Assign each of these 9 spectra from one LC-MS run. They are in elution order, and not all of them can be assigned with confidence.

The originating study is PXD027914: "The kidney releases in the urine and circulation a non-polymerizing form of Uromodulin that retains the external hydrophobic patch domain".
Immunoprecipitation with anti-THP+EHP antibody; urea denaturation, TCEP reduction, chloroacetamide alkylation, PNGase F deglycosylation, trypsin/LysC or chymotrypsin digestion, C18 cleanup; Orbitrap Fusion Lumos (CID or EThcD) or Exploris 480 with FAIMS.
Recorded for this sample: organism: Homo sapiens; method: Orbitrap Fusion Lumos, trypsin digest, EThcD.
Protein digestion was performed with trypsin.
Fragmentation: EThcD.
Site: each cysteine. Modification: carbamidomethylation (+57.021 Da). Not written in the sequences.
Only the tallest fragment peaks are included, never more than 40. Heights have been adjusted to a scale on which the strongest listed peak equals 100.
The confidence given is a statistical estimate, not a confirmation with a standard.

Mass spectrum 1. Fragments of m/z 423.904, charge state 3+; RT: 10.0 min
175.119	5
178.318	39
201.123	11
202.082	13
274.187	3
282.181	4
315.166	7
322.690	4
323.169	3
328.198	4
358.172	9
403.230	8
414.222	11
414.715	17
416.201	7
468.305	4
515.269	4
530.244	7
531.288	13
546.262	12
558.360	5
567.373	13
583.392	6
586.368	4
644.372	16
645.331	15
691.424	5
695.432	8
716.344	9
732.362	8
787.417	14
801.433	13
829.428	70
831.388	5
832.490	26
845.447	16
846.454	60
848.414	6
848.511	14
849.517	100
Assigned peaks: none made
Peptide: KPIYAENIHGK (very low)

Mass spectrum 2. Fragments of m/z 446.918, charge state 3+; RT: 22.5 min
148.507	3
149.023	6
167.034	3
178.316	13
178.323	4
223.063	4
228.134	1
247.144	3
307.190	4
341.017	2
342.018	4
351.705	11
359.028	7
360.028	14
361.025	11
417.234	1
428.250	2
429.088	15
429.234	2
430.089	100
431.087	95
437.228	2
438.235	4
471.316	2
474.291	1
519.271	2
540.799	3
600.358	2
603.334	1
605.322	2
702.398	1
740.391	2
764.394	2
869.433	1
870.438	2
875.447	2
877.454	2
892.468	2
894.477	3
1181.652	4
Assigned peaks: 471.316 z4 | 600.358 z5 | 540.799 z9^2 | 605.322 z10^2 | 740.391 c6 | 869.433 c7 | 1181.652 c10 | 870.438 c7 13C
Peptide: LELEHTEAIKR (very low)

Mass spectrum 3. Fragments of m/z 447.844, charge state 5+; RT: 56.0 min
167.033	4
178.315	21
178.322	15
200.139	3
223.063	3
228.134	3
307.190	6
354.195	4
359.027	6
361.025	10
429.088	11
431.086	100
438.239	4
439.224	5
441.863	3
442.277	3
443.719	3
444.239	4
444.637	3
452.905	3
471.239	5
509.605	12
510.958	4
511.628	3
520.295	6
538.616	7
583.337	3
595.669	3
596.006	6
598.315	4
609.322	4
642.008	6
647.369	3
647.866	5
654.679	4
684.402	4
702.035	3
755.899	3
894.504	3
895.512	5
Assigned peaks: none made
Peptide: unassigned

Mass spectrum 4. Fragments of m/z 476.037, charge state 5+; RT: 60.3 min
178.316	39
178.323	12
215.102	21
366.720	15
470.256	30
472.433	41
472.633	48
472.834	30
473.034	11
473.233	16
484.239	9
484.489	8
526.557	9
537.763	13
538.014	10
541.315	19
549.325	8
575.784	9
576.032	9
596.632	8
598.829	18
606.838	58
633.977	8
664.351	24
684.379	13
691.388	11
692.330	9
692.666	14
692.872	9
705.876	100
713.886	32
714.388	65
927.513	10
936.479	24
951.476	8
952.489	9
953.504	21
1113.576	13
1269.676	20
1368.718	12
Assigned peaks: none made
Peptide: no peptide assigned

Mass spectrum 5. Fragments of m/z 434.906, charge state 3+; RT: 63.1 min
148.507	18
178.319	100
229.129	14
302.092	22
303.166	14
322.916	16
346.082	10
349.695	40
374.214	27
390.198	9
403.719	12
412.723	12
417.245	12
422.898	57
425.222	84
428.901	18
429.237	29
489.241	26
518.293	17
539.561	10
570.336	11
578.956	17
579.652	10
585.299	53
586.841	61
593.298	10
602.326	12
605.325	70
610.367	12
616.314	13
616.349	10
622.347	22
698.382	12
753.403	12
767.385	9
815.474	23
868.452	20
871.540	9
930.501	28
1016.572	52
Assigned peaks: none made
Peptide: unknown

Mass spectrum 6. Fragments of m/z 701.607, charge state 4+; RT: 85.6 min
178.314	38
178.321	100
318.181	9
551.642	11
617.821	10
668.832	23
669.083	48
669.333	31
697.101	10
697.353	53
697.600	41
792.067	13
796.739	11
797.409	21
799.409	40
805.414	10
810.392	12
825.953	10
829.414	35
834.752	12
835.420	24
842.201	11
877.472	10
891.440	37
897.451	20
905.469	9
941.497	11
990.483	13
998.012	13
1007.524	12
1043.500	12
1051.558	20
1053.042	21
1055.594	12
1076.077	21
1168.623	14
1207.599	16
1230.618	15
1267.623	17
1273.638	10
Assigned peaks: none made
Peptide: none found

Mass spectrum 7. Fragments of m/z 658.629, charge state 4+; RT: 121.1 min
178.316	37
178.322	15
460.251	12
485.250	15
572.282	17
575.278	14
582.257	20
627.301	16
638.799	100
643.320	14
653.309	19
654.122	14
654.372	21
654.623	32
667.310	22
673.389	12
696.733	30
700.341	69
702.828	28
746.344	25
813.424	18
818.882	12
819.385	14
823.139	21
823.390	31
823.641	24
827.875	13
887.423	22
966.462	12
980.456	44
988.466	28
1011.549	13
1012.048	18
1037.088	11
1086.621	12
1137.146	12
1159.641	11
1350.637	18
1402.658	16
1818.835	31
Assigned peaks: none made
Peptide: unknown
Seems to contain ions of: ADKQDEIMTMLGASYFR, 3+, precursor 659.31. Ions: 485.250 y3 | 572.282 y4 | 643.320 y5 | 700.341 y6 | 813.424 y7

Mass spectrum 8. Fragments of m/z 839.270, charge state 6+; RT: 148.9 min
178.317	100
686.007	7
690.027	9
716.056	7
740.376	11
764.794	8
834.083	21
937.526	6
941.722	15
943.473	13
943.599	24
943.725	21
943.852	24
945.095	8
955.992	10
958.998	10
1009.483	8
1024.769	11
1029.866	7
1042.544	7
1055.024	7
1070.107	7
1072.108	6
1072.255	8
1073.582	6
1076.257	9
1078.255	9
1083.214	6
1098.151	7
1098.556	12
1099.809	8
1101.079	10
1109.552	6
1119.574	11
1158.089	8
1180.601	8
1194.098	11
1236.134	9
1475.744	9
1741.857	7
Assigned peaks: none made
Peptide: unidentified

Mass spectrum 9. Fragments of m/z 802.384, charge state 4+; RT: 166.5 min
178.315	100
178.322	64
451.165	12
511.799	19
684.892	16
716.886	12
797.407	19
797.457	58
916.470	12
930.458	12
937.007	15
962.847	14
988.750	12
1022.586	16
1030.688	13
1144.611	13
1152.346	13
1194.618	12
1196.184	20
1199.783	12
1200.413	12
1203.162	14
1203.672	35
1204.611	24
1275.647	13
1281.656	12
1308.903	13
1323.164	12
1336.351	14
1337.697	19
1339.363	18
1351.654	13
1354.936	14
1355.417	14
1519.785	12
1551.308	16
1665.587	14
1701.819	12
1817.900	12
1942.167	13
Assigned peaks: none made
Peptide: no peptide assigned